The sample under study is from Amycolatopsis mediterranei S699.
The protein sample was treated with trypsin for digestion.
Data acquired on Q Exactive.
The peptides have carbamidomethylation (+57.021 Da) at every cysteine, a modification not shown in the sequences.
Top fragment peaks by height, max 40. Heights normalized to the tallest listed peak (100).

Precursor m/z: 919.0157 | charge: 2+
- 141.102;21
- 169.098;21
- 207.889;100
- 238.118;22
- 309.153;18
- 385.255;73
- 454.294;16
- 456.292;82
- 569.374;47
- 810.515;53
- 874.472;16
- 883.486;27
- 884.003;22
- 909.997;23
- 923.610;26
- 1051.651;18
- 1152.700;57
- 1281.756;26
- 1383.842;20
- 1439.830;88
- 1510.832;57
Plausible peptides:
1) APGTAGTETQIQLLAPLR, 99%
Molecular formula: C80H137N23O26
Precursor error: +3.4 ppm
Explained intensity: 78%
Backbone bonds with an ion: 12 of 17
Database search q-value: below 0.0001
Species: Amycolatopsis mediterranei
Order not fixed by the main ion series: G3-T4, G6-T7, Q12-L13, P16-R18
Marked peaks:
* 141.102 = a2
* 169.098 = b2
* 309.153 = b4-H2O
* 385.255 = y3
* 456.292 = y4
* 569.374 = y5
* 810.515 = y7
* 874.472 = y17-H2O++
* 883.486 = y17++
* 909.997 = p-H2O++
* 923.610 = y8
* 1051.651 = y9
* 1152.700 = y10
* 1281.756 = y11
* 1439.830 = y13
* 1510.832 = y14